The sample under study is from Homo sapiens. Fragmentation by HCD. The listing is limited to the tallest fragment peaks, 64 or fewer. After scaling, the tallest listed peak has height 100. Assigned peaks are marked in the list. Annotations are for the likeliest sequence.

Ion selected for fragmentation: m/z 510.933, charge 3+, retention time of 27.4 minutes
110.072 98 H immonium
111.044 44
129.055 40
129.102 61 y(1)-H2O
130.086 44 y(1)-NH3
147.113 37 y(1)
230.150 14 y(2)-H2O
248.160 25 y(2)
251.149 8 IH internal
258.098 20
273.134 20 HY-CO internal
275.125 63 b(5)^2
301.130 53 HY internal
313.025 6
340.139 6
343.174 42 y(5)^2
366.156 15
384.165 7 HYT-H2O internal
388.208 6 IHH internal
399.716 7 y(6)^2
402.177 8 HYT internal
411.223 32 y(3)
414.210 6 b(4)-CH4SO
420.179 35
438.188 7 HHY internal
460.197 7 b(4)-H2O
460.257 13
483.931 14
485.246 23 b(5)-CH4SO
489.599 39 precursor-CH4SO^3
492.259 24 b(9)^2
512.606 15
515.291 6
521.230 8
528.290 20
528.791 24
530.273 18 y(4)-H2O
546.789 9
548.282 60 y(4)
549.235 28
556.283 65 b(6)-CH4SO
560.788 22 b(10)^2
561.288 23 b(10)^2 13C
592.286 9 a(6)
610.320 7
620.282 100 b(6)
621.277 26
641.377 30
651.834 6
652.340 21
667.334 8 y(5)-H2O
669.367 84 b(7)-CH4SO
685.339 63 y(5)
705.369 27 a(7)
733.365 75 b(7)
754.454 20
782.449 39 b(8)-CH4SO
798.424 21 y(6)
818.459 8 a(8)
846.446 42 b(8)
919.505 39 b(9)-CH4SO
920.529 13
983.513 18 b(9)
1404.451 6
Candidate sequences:
1) RM[Oxidation]SSAALIHHYTK (99%)
PTMs: oxidation on M2; Theoretical neutral mass: 1529.7773 Da; From protein: 4-hydroxy-2-oxoglutarate aldolase, mitochondrial (HOGA1, Q86XE5); Protein positions: 144-156